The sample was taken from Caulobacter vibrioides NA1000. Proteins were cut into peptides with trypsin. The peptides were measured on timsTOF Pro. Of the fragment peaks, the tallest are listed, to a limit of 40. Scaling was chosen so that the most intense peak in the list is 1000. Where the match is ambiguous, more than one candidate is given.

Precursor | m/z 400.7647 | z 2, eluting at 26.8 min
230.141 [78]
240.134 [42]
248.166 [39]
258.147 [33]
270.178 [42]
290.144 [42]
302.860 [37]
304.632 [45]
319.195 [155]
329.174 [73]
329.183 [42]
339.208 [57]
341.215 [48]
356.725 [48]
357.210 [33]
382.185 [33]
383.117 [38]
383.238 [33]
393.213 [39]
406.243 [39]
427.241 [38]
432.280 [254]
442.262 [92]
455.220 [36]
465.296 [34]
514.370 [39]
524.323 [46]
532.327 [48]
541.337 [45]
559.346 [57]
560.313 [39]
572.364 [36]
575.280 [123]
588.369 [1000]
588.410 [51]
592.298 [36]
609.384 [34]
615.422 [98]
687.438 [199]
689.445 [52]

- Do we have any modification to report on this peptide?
  No modifications to list.

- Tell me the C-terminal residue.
  Lysine, written K.

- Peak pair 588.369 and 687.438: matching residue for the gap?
  The distance between the peaks is 99.069, which fits the residue mass of valine (V), 99.068.

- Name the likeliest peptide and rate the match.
  LVGVLATK, probability 98%

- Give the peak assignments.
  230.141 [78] unassigned
240.134 [42] unassigned
248.166 [39] unassigned
258.147 [33] unassigned
270.178 [42] b3
290.144 [42] unassigned
302.860 [37] unassigned
304.632 [45] unassigned
319.195 [155] y3
329.174 [73] unassigned
329.183 [42] unassigned
339.208 [57] unassigned
341.215 [48] int. GVLA
356.725 [48] unassigned
357.210 [33] unassigned
382.185 [33] unassigned
383.117 [38] unassigned
383.238 [33] unassigned
393.213 [39] unassigned
406.243 [39] unassigned
427.241 [38] unassigned
432.280 [254] y4
442.262 [92] unassigned
455.220 [36] unassigned
465.296 [34] unassigned
514.370 [39] unassigned
524.323 [46] unassigned
532.327 [48] unassigned
541.337 [45] unassigned
559.346 [57] unassigned
560.313 [39] unassigned
572.364 [36] unassigned
575.280 [123] unassigned
588.369 [1000] y6
588.410 [51] unassigned
592.298 [36] unassigned
609.384 [34] unassigned
615.422 [98] unassigned
687.438 [199] y7
689.445 [52] unassigned

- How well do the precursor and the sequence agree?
  -2.4 ppm, based on a calculated m/z of 400.7656.

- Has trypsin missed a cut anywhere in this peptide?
  Missed cleavages: none.